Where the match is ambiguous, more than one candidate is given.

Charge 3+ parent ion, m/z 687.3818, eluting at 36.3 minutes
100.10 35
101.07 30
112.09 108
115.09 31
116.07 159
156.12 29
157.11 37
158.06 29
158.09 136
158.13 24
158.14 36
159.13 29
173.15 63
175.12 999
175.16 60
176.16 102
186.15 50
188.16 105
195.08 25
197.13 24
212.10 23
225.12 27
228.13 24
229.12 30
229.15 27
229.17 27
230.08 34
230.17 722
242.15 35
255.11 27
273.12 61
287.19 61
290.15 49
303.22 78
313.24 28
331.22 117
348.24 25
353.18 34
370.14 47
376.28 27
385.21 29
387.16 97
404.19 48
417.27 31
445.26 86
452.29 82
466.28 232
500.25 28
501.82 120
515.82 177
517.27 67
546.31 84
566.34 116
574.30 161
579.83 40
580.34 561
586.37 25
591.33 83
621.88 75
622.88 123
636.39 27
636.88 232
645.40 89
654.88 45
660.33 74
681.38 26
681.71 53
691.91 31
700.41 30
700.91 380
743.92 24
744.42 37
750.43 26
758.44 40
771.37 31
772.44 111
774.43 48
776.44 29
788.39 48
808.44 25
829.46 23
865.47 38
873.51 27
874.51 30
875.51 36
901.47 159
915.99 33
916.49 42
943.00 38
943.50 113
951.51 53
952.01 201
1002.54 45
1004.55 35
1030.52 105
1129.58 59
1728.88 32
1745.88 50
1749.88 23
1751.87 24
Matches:
1. (+229.16)-TNEK(+229.16)VELQE(+14.02)LNDR - good
Precursor error: -3.9 ppm | Matched intensity: 65%
Annotated peaks: 101.07 (immonium Q), 112.09 (immonium R-NH3), 157.11 (y1-H2O+), 158.09 (y1-NH3+), 175.12 (y1+), 228.13 (int(LN)), 229.12 (int(VE)), 230.08 (int(ND)), 230.17 (cleaved tag), 242.15 (int(LQ)), 273.12 (y2-NH3+), 290.15 (y2+), 303.22 (a1+), 331.22 (b1+), 385.21 (int(LQE(+14.02))), 387.16 (y3-NH3+), 404.19 (y3+), 417.27 (a2+), 445.26 (b2+), 466.28 (b4++), 500.25 (y4-NH3+), 515.82 (b5++), 517.27 (y4+), 546.31 (a3+), 574.30 (b3+), 580.34 (b6++), 586.37 (int(EK(+229.16)V)), 636.88 (b7++), 660.33 (y5+), 681.38 (p-H2O+++), 681.71 (p-NH3+++), 691.91 (b8-H2O++), 700.91 (b8++), 743.92 (y10++), 744.42 (y10++ isotope), 771.37 (y6-NH3+), 772.44 (b9++), 788.39 (y6+), 808.44 (y11++), 865.47 (y12++), 901.47 (y7+), 1030.52 (y8+), 1129.58 (y9+)

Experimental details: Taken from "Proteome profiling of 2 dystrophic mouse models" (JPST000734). Organism: Mus musculus. Sample conditions: strain: C57BL/6 background; material: tibialis anterior muscle; health: mixed: healthy and Duchenne muscular dystrophy models; multiplexed genotypes: wild type, mdx, mdx52 (3 mice each); fraction: IEF fraction 59. Digestion was done with trypsin. Data were collected with HCD fragmentation on Q Exactive.